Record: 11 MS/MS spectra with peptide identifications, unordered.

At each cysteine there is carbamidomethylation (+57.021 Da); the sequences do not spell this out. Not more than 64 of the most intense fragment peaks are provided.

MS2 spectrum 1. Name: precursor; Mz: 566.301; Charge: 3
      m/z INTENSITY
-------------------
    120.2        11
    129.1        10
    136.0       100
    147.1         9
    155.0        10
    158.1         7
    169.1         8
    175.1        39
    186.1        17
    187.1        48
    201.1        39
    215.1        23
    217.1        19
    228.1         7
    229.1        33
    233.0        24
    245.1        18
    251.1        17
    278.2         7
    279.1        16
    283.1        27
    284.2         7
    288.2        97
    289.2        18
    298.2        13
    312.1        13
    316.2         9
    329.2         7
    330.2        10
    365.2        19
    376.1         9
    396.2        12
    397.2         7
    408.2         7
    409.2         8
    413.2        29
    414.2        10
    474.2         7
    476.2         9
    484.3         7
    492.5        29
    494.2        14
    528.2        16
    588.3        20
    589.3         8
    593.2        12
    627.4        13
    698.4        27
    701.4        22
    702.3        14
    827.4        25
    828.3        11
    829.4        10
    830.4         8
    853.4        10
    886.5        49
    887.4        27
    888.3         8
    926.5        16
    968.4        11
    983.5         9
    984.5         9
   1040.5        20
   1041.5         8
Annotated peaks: 175.1 (y1+ +R), 312.1 (y2+ +H), 413.2 (y3+ +T), 528.2 (y4+ +D), 627.4 (y5+ +V), 698.4 (y6+ +A), 827.4 (y7+ +E), 926.5 (y8+ +V), 1040.5 (y9+ +N), 229.1 (b2+ +VE), 330.2 (b3+ +T), 329.2 (b6++ +ITL), 158.1 (y1-NH3+), 396.2 (y3-NH3+), 201.1 (a2+), 828.3 (y7+ isotope), 1041.5 (y9+ isotope)
Call: VETITLNVEAVDTHR [0.99]

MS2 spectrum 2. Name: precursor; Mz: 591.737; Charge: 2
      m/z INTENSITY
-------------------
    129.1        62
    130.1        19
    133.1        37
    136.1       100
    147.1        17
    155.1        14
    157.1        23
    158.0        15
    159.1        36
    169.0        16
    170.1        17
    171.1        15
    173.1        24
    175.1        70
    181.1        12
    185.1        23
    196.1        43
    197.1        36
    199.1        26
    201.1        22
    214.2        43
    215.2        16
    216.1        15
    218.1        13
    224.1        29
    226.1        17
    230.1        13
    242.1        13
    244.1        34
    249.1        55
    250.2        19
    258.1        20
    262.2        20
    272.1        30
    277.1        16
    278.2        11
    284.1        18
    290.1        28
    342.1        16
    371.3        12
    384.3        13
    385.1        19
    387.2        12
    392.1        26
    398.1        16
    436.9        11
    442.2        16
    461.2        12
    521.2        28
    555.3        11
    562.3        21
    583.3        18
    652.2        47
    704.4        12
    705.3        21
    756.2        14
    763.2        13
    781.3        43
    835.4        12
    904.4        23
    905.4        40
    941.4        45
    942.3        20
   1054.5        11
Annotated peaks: 175.1 (y1+ +R), 392.1 (y3+ +GC), 521.2 (y4+ +E), 652.2 (y5+ +M), 781.3 (y6+ +E), 941.4 (y7+ +C), 1054.5 (y8+ +L), 242.1 (b2+ +QL), 157.1 (y1-H2O+), 224.1 (b2-H2O+), 385.1 (b3-NH3+), 214.2 (a2+), 942.3 (y7+ isotope)
Call: QLCEMEGCR [0.99]

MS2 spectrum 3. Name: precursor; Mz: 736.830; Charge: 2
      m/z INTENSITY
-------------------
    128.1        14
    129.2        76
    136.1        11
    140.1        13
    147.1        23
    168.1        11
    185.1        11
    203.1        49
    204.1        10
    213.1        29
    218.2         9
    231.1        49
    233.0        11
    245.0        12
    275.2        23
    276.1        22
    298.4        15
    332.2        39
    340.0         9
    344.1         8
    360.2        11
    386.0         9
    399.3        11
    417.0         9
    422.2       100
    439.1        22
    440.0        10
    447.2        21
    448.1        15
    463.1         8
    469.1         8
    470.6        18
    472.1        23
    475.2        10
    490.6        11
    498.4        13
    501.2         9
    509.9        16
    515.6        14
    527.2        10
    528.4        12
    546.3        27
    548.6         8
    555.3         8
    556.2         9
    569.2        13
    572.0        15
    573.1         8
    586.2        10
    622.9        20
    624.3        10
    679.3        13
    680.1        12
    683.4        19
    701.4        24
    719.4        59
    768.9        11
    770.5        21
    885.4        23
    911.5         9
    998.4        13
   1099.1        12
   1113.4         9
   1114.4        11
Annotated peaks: 147.1 (y1+ +K), 218.2 (y2+ +A), 275.2 (y3+ +G), 546.3 (y6+ +VDG), 683.4 (y7+ +H), 770.5 (y8+ +S), 885.4 (y9+ +D), 998.4 (y10+ +L), 1113.4 (y11+ +D), 231.1 (b2+ +TE), 360.2 (b3+ +E), 475.2 (b4+ +D), 129.2 (y1-H2O+), 213.1 (b2-H2O+), 203.1 (a2+), 332.2 (a3+ or y4+), 447.2 (y5+ or a4+)
Call: TEEDLDSHVDGGAK [0.99]

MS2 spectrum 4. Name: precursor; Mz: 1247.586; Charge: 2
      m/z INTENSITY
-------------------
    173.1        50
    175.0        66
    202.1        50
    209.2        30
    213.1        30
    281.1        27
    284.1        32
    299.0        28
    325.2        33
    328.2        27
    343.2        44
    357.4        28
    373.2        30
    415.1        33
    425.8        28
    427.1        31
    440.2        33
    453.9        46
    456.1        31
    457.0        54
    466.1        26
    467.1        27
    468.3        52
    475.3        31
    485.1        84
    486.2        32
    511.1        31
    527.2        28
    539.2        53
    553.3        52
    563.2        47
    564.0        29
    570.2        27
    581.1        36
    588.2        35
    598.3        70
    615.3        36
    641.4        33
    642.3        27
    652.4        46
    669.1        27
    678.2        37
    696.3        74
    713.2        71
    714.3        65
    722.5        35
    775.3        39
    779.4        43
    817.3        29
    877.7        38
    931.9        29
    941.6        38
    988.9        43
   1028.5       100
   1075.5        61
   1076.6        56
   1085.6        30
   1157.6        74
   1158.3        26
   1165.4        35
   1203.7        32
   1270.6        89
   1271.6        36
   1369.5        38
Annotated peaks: 175.0 (y1+ +R), 539.2 (y4+ +GCF), 652.4 (y5+ +L), 941.6 (y8+ +MAS), 1028.5 (y9+ +S), 1157.6 (y10+ +E), 1270.6 (y11+ +L), 1369.5 (y12+ +V), 281.1 (b3-NH3+), 173.1 (a2+), 1271.6 (y11+ isotope)
Call: SLPSNGELDPDVLESMASLGCFR [0.90]

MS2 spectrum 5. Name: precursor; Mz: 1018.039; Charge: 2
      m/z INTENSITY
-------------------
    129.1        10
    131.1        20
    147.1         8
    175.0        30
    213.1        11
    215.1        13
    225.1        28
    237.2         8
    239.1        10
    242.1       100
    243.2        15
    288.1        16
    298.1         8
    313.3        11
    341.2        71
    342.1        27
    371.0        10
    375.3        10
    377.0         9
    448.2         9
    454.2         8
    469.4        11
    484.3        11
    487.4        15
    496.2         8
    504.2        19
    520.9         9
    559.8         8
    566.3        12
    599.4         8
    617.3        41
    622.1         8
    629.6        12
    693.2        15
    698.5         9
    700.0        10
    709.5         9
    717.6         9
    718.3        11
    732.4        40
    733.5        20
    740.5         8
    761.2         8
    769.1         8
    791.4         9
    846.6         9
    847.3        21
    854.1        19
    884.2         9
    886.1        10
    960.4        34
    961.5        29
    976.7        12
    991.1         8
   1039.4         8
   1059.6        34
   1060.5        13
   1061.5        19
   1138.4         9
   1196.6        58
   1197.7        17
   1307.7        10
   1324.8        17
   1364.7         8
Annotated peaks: 175.0 (y1+ +R), 504.2 (y4+ +SLE), 617.3 (y5+ +L), 732.4 (y6+ +D), 847.3 (y7+ +D), 960.4 (y8+ +I), 1059.6 (y9+ +V), 1196.6 (y10+ +H), 1324.8 (y11+ +Q), 791.4 (y13++ +EQ), 242.1 (b2+ +LQ), 341.2 (b3+ +V), 454.2 (b4+ +L), 225.1 (b2-NH3+), 566.3 (b5-NH3+), 693.2 (b6-H2O+), 733.5 (y6+ isotope), 1060.5 (y9+ isotope), 1197.7 (y10+ isotope)
Call: LQVLEQQHVIDDLSLER [0.99]

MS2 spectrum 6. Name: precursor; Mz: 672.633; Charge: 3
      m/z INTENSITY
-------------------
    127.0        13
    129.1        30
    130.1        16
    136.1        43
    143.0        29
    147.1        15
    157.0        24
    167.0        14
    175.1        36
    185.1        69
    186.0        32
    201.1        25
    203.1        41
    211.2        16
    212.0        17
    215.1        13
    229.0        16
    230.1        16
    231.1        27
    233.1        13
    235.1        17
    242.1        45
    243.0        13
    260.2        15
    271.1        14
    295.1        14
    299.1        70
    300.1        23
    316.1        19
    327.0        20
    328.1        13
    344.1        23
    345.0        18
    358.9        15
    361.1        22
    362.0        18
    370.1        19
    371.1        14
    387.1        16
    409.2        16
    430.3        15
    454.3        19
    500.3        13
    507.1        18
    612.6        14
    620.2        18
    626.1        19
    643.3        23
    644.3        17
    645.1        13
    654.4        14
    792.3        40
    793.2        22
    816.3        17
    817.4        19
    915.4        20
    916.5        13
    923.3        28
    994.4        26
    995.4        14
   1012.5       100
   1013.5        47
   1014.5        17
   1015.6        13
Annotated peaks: 147.1 (y1+ +K), 260.2 (y2+ +I), 620.2 (y5+ +CAE), 792.3 (y7+ +GD), 923.3 (y8+ +M), 994.4 (y9+ +A), 185.1 (b2+ +[+42.0106]-AA), 242.1 (b3+ +G), 299.1 (b4+ +G), 370.1 (b5+ +A), 612.6 (b15++), 129.1 (y1-H2O+), 167.0 (b2-H2O+), 157.0 (a2+), 271.1 (a4+), 793.2 (y7+ isotope), 995.4 (y9+ isotope)
Call: [+42.0106]-AAGGAEGGPGPSAAMGDCAEIK [0.99]

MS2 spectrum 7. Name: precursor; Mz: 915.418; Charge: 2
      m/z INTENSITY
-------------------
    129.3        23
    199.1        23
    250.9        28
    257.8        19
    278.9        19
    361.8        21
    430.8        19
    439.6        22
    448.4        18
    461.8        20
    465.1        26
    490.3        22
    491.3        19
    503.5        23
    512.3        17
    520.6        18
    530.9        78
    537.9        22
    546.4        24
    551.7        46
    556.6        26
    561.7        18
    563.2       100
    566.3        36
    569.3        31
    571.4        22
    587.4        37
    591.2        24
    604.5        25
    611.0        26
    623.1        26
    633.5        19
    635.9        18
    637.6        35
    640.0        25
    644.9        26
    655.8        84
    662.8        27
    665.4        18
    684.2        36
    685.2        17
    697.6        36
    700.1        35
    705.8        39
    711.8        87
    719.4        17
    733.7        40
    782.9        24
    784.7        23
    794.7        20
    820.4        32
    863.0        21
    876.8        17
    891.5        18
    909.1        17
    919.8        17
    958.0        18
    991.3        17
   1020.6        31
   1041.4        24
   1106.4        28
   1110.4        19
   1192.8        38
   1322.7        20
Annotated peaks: 1322.7 (y13+), 1106.4 (y11+ or b11-H2O+)
Call: KTDYESAGNSATYHGTK [0.90]

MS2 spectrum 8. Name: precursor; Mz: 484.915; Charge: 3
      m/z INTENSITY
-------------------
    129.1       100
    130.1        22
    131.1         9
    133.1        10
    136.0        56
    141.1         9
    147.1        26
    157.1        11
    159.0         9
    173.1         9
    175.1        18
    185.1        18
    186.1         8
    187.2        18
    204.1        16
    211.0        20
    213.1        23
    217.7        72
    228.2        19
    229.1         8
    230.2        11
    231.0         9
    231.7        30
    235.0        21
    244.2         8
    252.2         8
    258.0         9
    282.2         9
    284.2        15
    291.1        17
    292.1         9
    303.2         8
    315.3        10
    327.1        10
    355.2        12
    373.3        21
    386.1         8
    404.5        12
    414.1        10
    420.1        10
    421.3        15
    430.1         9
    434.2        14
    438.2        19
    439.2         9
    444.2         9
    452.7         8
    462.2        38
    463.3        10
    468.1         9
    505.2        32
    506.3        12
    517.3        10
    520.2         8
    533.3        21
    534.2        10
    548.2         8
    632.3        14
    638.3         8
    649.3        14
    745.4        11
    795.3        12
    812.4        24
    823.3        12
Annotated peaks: 147.1 (y1+ +K), 204.1 (y2+ +G), 291.1 (y3+ +S), 438.2 (y4+ +F), 355.2 (y7++ +AAQ), 823.3 (y8+ +D), 228.2 (b2+ +AR), 462.2 (b4+ +PH), 231.7 (b4++), 533.3 (b5+ +A), 745.4 (b7+ +PD), 373.3 (b7++), 129.1 (y1-H2O+), 434.2 (a4+), 444.2 (b9++ or b4-H2O+), 463.3 (b4+ isotope), 534.2 (b5+ isotope)
Call: ARPHAPDAAQFSGK [0.99]

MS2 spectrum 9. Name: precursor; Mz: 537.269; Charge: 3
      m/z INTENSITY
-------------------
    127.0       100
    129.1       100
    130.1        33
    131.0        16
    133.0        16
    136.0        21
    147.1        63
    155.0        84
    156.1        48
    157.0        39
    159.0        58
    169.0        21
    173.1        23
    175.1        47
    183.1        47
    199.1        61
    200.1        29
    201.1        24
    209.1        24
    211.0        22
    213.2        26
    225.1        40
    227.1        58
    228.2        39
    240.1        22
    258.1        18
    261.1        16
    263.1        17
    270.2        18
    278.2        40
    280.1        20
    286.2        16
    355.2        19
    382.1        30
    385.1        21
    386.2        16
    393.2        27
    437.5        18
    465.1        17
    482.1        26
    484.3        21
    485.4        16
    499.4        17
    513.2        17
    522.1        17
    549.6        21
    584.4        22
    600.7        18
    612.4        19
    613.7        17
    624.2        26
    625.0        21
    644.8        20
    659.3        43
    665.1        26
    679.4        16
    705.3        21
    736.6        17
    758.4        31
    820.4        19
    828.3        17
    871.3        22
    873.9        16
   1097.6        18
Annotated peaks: 147.1 (y1+ +K), 278.2 (y2+ +M), 393.2 (y3+ +D), 522.1 (y4+ +E), 659.3 (y5+ +H), 758.4 (y6+ +V), 871.3 (y7+ +I), 1097.6 (y9+ +PE), 549.6 (y9++), 155.0 (b2+ +GP), 355.2 (b4+ +LS), 513.2 (b6+ +SA), 129.1 (y1-H2O+), 261.1 (y2-NH3+), 127.0 (a2+), 240.1 (a3+)
Call: GPLSSAPEIVHEDMK [0.99]

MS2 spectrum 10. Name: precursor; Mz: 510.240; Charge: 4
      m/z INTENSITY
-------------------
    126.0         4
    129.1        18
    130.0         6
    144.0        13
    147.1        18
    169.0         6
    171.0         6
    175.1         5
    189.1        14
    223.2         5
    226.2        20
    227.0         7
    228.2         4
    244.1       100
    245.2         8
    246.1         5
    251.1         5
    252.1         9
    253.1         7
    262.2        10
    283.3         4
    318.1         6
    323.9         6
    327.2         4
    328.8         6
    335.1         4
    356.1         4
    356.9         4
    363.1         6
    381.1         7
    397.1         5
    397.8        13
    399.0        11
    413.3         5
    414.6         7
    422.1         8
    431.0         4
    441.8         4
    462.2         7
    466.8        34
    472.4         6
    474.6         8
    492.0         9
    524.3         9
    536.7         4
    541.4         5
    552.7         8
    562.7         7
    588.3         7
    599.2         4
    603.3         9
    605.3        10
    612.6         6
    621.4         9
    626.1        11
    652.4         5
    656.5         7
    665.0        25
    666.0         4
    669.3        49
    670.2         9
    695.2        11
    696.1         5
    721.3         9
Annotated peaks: 175.1 (y1+ +R), 262.2 (y2+ +S), 363.1 (y3+ +T), 462.2 (y4+ +V), 466.8 (y8++), 524.3 (y9++ +D), 552.7 (y10++ +G), 621.4 (y11++ +H), 665.0 (y12++ +S), 721.3 (y13++ +I), 244.1 (y2-H2O+), 189.1 (a2+), 318.1 (a3+)
Call: DTENHISHGDGRQEVTSR [0.99]

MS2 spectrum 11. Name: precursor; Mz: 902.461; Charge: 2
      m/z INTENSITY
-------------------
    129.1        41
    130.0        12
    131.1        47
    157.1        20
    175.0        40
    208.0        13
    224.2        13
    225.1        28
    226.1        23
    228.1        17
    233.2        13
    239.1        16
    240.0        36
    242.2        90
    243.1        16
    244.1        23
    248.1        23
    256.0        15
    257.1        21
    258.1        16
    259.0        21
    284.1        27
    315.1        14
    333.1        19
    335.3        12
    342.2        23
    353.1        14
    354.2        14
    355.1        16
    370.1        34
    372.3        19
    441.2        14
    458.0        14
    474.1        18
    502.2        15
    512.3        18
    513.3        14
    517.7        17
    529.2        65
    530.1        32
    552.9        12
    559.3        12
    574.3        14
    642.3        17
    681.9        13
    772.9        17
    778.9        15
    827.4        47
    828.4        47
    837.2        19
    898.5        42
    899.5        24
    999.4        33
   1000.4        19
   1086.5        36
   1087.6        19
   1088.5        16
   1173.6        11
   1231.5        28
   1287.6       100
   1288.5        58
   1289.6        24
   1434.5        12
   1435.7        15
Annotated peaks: 175.0 (y1+ +R), 529.2 (y4+ +PWA), 642.3 (y5+ +L), 827.4 (y8+ +GGA), 898.5 (y9+ +A), 999.4 (y10+ +T), 1086.5 (y11+ +S), 1173.6 (y12+ +S), 1287.6 (y14+ +GG), 1434.5 (y15+ +F), 242.2 (b2+ +LQ), 370.1 (b3+ +Q), 574.3 (b5+ +FG), 157.1 (y1-H2O+), 228.1 (y2-H2O+), 224.2 (b2-H2O+), 225.1 (b2-NH3+), 353.1 (b3-NH3+), 342.2 (a3+), 899.5 (y9+ isotope), 1000.4 (y10+ isotope), 1087.6 (y11+ isotope), 1288.5 (y14+ isotope)
Call: LQQFGGSSTAGGALPWAR [0.99]

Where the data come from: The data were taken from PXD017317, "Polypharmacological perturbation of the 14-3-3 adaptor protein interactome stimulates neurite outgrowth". Organism: Rattus norvegicus. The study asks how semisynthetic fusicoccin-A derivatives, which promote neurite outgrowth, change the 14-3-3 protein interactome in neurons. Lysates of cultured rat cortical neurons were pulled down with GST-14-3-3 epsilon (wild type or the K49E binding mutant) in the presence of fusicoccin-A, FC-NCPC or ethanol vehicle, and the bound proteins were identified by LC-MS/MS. Cleavage enzyme: trypsin. Acquired on Orbitrap Fusion. Expect fragment mass errors of up to 0.5 m/z.